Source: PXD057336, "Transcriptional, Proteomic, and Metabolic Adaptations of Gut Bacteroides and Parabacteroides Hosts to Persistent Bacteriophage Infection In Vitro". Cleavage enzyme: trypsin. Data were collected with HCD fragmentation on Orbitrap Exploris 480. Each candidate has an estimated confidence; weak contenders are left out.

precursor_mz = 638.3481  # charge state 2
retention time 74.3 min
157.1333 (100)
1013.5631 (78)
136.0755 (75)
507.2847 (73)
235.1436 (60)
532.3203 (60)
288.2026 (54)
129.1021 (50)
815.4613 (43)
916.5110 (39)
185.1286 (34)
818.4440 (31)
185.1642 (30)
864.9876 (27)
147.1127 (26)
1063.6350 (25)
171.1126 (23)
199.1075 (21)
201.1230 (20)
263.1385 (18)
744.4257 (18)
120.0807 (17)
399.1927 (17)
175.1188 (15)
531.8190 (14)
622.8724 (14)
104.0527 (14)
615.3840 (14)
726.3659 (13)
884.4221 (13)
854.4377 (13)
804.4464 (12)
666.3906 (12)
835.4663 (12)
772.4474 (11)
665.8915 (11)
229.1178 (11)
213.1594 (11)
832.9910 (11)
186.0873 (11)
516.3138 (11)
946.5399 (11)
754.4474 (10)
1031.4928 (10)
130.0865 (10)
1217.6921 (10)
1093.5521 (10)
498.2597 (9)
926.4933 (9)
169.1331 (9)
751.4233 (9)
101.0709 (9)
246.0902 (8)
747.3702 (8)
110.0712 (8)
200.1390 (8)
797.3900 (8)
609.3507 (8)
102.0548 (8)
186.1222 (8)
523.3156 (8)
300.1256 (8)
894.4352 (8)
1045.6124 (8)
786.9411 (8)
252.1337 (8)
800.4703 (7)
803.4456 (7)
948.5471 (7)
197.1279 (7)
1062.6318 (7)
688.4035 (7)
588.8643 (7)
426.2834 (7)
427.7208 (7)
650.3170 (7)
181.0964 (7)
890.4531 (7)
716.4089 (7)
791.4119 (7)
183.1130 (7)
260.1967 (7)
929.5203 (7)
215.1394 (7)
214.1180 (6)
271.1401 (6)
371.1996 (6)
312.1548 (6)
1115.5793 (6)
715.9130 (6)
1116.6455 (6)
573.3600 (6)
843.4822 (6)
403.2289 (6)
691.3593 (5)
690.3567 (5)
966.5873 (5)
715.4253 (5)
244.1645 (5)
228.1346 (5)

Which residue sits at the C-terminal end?
Arginine, i.e. R.

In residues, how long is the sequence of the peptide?
Peptide length = 11 residues.

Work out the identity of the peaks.
- y1 +R, 175.1188
- y2 +L, 288.2026
- y3 +D, 403.2289
- y4 +I, 516.3138
- y5 +V, 615.3840
- y6 +E, 744.4257
- y7 +A, 815.4613
- y8 +T, 916.5110
- y9 +P, 1013.5631
- y9 2+, 507.2847
- b2 +VY, 263.1385
- a2, 235.1436
- E immonium, 102.0548
- Y immonium, 136.0755

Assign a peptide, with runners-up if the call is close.
VYPTAEVIDLR
Match probability: 99%

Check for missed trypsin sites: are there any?
No missed cleavages.

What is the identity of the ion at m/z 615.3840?
m/z 615.3840 corresponds to y5, i.e. the last 5 residues (VIDLR), charge 1+.

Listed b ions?
b2.

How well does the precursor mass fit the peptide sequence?
Theoretical m/z 638.3508; mass error -4.2 ppm.